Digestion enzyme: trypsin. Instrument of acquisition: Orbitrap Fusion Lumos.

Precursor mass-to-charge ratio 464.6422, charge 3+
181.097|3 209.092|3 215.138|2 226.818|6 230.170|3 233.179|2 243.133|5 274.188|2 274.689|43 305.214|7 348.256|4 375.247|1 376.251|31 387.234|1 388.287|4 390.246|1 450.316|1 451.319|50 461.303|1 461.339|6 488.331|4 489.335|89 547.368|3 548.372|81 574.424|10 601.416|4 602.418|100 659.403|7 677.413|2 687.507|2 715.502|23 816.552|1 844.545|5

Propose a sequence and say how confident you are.
[+304.2071]-ALILEPK[+304.2071] (99%)

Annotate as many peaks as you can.
b3 602.418 | b2 489.335 | y2 548.372 | y1 451.319 | y2++ 274.689 | b1 376.251 | b4 715.502 | a3 574.424 | y3-H2O 659.403 | whole tag 305.214 | a2 461.339 | b5 844.545 | internal-LE 243.133 | a1 348.256 | y3 677.413 | internal-LE-CO 215.138 | a4 687.507 | a5 816.552

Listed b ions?
b1, b2, b3, b4 and b5.

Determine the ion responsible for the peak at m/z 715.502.
m/z 715.502 corresponds to b4, i.e. the first 4 residues (ALIL), charge 1+.